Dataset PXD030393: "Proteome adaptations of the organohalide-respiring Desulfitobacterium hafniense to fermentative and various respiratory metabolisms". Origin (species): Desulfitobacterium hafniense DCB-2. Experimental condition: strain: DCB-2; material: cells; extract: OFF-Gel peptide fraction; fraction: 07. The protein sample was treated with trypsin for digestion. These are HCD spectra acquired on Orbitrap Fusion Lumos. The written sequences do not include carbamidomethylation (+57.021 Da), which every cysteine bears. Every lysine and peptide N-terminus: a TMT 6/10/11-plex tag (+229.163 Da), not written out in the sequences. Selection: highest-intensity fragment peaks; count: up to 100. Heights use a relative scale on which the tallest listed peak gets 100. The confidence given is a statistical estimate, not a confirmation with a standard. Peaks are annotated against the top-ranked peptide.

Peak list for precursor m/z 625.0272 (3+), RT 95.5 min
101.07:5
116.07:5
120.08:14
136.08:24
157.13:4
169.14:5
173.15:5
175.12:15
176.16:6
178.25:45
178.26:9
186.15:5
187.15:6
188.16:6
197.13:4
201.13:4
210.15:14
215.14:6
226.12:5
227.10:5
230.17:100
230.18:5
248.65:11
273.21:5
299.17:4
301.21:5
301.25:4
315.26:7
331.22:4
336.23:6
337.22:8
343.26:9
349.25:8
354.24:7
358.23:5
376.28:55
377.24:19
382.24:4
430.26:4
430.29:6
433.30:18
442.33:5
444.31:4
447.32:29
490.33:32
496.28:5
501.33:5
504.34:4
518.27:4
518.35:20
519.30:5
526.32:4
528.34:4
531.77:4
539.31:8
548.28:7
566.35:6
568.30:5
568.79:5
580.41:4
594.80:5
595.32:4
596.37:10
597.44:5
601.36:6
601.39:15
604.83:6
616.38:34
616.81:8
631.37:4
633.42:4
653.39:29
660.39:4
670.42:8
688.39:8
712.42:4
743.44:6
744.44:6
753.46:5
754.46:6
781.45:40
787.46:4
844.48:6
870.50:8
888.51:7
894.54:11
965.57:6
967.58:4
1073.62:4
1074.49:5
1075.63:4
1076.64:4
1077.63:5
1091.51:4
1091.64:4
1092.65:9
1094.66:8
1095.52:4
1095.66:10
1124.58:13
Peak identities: immonium F at 120.08, immonium Y at 136.08, intact tag at 230.17, a1 at 315.26, b1 at 343.26, y1 at 376.28, b2 at 430.29, y2 at 433.30, b3-H2O at 526.32, y3 at 596.37, b4 at 601.36, a5 at 660.39, b5 at 688.39, y4 at 743.44, b6 at 787.46, b7-H2O at 870.50, b7 at 888.51
Peptide matches:
#1 ISNGSVTIEFYGK	0.99
Elemental formula: C80[13C]8H139N17[15N]2O25
Precursor error: +10.6 ppm
Matched intensity: 29%
Bond coverage: 10 of 12
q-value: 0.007
Source protein: VanW family protein (Dhaf_4437, B8FVP0)
Position in protein: 352-364